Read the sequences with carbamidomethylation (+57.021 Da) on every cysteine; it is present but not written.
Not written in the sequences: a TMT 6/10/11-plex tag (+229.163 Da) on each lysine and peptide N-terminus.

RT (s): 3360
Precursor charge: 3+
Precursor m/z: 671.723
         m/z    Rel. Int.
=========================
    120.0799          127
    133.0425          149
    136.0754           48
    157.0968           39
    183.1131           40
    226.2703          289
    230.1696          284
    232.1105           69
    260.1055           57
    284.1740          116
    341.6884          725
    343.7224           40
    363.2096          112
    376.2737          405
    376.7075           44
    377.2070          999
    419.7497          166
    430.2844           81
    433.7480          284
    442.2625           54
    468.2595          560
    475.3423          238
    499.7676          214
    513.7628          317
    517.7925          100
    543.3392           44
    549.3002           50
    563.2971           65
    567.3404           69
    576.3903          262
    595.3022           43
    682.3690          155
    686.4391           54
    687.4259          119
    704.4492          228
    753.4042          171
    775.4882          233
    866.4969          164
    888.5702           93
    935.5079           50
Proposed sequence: SLHDALCVLAQTVK 99%
Modified residues: only the fixed ones; Molecular formula: C83[13C]8H155N21[15N]2O25S; Calculated monoisotopic mass: 2012.1494 Da; Matched intensity: 73%; Bonds covered: 12 of 13; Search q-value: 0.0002; From protein: T-complex protein 1 subunit beta (CCT2, P78371); Taxon: Homo sapiens
Annotated peaks: 376.27 (y1 +K), 475.34 (y2 +V), 576.39 (y3 +T), 704.45 (y4 +Q), 775.49 (y5 +A), 888.57 (y6 +L), 430.28 (b2 +SL), 567.34 (b3 +H), 284.17 (b3 2+), 682.37 (b4 +D), 341.69 (b4 2+), 753.40 (b5 +A), 377.21 (b5 2+), 866.50 (b6 +L), 433.75 (b6 2+), 513.76 (b7 2+ +C), 563.30 (b8 2+ +V), 686.44 (y4-H2O), 687.43 (y4-NH3), 343.72 (y4-H2O 2+), 232.11 (int(CV-CO)), 260.11 (int(CV)), 133.04 (imm. C(cam)), 230.17 (whole tag)

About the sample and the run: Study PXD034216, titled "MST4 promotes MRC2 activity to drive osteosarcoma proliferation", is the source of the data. The sample derives from Homo sapiens. Peptides were generated by digestion with trypsin. Which instrument and fragmentation? Orbitrap Fusion and HCD.